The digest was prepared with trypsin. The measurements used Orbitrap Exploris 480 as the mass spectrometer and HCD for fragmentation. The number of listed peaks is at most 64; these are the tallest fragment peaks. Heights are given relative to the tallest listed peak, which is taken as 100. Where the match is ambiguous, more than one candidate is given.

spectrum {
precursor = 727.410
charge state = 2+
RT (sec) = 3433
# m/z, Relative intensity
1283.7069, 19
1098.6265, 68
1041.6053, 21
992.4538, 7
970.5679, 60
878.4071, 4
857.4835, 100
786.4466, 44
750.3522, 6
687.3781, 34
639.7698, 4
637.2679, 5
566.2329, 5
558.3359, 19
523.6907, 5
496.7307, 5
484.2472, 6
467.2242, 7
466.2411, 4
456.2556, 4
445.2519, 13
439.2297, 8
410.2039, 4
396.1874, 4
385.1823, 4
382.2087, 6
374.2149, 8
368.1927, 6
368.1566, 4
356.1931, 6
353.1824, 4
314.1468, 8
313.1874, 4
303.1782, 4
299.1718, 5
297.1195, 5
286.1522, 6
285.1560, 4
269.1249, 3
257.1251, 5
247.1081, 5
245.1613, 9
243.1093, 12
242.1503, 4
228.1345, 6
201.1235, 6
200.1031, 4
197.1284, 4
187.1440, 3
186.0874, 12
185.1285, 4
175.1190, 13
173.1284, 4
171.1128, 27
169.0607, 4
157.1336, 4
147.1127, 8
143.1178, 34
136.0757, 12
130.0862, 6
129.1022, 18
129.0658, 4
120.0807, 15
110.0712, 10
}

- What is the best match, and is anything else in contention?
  {"AVGQGAIAVEIAAQR": "high, 99%"}

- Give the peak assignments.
  y8 = 857.48, y11 = 1098.63, y9 = 970.57, y7 = 786.45, a2 = 143.12, y6 = 687.38, b2 = 171.11, y10 = 1041.61, y13 = 1283.71, y5 = 558.34, y4 = 445.25, y1 = 175.12, internal GQ = 186.09, internal GQG = 243.11, internal GQGA = 314.15, y3 = 374.21, b6-NH3 = 467.22, b3 = 228.13, b4 = 356.19, y2-NH3 = 286.15, b6 = 484.25, internal QGA = 257.13, internal GAIA = 313.19, a6 = 456.26, internal VGQ = 285.16, internal GAI = 242.15, b5-NH3 = 396.19, b6-H2O = 466.24, internal GA = 129.07, internal AQ = 200.10, y2 = 303.18, internal AI = 185.13, internal AI-CO = 157.13

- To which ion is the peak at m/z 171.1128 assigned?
  m/z 171.1128 is due to b2, that is, the first 2 residues (AV), charge 1+.

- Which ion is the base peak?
  m/z 857.4835 is assigned as y8, that is, the last 8 residues (AVEIAAQR), charge 1+.

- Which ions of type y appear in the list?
  y1, y2, y3, y4, y5, y6, y7, y8, y9, y10, y11 and y13.